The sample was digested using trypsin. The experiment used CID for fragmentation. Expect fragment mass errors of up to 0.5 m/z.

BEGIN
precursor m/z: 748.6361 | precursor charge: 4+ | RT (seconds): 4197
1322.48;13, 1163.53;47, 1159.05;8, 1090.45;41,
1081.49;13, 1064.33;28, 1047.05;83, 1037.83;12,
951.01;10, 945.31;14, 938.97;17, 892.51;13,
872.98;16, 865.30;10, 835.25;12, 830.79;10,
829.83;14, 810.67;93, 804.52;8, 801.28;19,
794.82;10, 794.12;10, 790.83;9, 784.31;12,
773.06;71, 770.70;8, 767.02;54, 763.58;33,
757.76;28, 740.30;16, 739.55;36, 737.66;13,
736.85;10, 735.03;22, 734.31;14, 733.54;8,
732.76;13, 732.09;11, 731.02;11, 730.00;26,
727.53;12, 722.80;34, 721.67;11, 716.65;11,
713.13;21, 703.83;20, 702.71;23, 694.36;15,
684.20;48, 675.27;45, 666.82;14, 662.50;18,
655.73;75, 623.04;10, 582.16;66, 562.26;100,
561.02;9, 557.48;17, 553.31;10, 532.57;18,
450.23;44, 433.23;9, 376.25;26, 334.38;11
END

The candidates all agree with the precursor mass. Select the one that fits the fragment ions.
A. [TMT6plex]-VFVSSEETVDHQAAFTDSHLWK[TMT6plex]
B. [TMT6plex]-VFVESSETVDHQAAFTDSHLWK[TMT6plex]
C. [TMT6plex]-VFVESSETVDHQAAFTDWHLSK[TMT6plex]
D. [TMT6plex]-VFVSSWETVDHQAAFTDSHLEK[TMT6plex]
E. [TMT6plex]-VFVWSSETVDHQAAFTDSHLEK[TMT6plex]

B

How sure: firm
What each peak is: y2 (562.26); b20+++ (810.67); b17++ (1047.05); b19+++ (773.06); y11++ (767.02); y3 (675.27); y5++ (450.23); b18++ (1090.45); y18+++ (763.58); y1 (376.25); b15++ (938.97); y12+++ or b3-H2O (557.48); b21+++ (872.98); b13++ (829.83); b18-H2O++ (1081.49); b10 (1322.48); y12++ (835.25); b12++ (794.82); b14++ (865.30); b19++ (1159.05)